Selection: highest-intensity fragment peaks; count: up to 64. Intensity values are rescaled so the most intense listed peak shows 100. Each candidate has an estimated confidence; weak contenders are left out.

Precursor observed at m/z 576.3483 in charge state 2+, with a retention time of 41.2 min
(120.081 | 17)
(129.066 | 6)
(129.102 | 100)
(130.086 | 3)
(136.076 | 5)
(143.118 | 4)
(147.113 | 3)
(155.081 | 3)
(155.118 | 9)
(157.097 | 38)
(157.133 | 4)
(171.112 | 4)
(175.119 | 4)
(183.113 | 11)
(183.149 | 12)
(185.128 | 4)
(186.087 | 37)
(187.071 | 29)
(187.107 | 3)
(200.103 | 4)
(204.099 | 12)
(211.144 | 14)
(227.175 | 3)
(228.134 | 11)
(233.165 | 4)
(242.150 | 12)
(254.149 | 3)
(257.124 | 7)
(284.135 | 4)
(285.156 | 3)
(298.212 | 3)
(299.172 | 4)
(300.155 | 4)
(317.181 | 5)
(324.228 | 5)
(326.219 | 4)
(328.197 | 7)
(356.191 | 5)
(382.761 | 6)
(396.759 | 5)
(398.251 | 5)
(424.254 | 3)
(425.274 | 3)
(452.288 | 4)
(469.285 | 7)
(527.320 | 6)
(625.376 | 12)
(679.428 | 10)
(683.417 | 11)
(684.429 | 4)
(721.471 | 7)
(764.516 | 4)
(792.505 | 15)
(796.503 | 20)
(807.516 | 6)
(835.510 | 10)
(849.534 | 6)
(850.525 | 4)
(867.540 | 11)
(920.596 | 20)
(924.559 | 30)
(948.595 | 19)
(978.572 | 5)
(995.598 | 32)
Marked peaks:
204.099 → y2
317.181 → y3
527.320 → y5
683.417 → y6
796.503 → y7
867.540 → y8
924.559 → y9
995.598 → y10
157.097 → b2
228.134 → b3
285.156 → b4
356.191 → b5
625.376 → b7
835.510 → b9
948.595 → b10
186.087 → y2-H2O
187.071 → y2-NH3
299.172 → y3-H2O
300.155 → y3-NH3
850.525 → y8-NH3
978.572 → y10-NH3
129.102 → a2
328.197 → a5
807.516 → a9
920.596 → a10
129.066 → AG internal
143.118 → VA-CO internal
157.133 → AL-CO internal
171.112 → VA internal
183.149 → PL-CO internal
185.128 → AL internal
200.103 → AGA internal
211.144 → PL internal
227.175 → LL internal
242.150 → LQ internal
324.228 → PLL internal
398.251 → GALR internal
452.288 → PLLQ internal
Call: GVAGALRPLLQG (99%)
PTMs: none
Chemical formula: C51H90N16O14
Monoisotopic mass: 1150.6822 Da
Mass error: -0.2 ppm
Share of listed intensity explained: 77%
Backbone bonds with an ion: 8 of 11
Protein: Cytochrome b-c1 complex subunit Rieske, mitochondrial (Uqcrfs1, Q9CR68)
Position in protein: 21-32
Protein's organism: Mus musculus
Precursor neutral mass: 1150.682 Da
Termini: one end was not made by the enzyme
Order not fixed by the main ion series: G1-V2, P8-L9, Q11-G12

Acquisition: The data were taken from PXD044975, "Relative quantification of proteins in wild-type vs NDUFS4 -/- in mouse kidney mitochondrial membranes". In terms of species, the sample is from Mus musculus. Conditions of this sample: material: kidney mitochondrial membranes; genotype: wild type; health: healthy; time: age 4-5 weeks. Enzyme used for proteolysis: trypsin. For these measurements the instrument was Q Exactive HF and fragmentation was done by HCD.